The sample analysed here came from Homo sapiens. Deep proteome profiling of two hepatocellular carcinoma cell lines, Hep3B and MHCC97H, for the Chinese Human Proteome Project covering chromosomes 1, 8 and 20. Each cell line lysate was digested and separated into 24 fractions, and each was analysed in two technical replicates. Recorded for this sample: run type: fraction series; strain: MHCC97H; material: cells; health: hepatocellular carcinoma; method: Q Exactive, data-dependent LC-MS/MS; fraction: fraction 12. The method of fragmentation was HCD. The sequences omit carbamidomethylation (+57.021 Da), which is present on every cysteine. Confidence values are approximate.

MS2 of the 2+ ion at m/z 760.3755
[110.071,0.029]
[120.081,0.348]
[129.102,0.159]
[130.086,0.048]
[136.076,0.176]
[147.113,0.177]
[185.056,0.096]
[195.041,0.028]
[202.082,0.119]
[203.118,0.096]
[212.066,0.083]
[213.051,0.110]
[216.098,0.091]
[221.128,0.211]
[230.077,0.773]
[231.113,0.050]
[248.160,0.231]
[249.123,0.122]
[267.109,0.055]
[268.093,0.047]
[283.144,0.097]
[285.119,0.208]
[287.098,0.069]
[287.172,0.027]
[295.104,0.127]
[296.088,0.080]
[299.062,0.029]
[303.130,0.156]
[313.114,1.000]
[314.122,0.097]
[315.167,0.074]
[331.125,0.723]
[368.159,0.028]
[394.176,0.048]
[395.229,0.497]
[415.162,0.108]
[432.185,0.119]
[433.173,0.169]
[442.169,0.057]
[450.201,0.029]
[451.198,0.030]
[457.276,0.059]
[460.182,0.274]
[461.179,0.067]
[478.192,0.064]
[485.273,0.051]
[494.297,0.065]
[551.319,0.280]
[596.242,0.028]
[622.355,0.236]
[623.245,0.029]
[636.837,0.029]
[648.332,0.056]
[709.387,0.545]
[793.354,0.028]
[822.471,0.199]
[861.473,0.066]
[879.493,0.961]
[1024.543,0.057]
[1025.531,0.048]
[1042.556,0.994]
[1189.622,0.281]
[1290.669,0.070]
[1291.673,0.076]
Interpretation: N(deam)NTFYGLSAGVFTK
Posterior probability: 0.85
Next best: NN(deam)TFYGLSAGVFTK, 0.15
Localization is not certain.
Molecular formula: C70H102N16O22
Bond coverage: 12 of 13
Protein: Aldehyde dehydrogenase 1A1 (ALDH1A1, P00352)
Protein positions: 422-435
Species: Homo sapiens
Peak annotations for the leading candidate:
[110.071,0.029] <?>
[120.081,0.348] <imm F>
[129.102,0.159] <y1-H2O>
[130.086,0.048] <y1-NH3>
[136.076,0.176] <imm Y>
[147.113,0.177] <y1>
[185.056,0.096] <?>
[195.041,0.028] <?>
[202.082,0.119] <a2>
[203.118,0.096] <?>
[212.066,0.083] <b2-H2O>
[213.051,0.110] <b2-NH3>
[216.098,0.091] <int NT>
[221.128,0.211] <int TF-CO>
[230.077,0.773] <b2>
[231.113,0.050] <int TF-H2O>
[248.160,0.231] <y2>
[249.123,0.122] <int TF>
[267.109,0.055] <?>
[268.093,0.047] <?>
[283.144,0.097] <?>
[285.119,0.208] <?>
[287.098,0.069] <?>
[287.172,0.027] <?>
[295.104,0.127] <?>
[296.088,0.080] <?>
[299.062,0.029] <?>
[303.130,0.156] <a3>
[313.114,1.000] <b3-H2O>
[314.122,0.097] <?>
[315.167,0.074] <int SAGV>
[331.125,0.723] <b3>
[368.159,0.028] <int FYG>
[394.176,0.048] <?>
[395.229,0.497] <y3>
[415.162,0.108] <?>
[432.185,0.119] <?>
[433.173,0.169] <?>
[442.169,0.057] <?>
[450.201,0.029] <a4>
[451.198,0.030] <?>
[457.276,0.059] <?>
[460.182,0.274] <b4-H2O>
[461.179,0.067] <?>
[478.192,0.064] <b4>
[485.273,0.051] <?>
[494.297,0.065] <y4>
[551.319,0.280] <y5>
[596.242,0.028] <?>
[622.355,0.236] <y6>
[623.245,0.029] <b5-H2O>
[636.837,0.029] <y12-H2O++>
[648.332,0.056] <?>
[709.387,0.545] <y7>
[793.354,0.028] <b7-H2O>
[822.471,0.199] <y8>
[861.473,0.066] <?>
[879.493,0.961] <y9>
[1024.543,0.057] <y10-H2O>
[1025.531,0.048] <y10-NH3>
[1042.556,0.994] <y10>
[1189.622,0.281] <y11>
[1290.669,0.070] <y12>
[1291.673,0.076] <y12 iso1>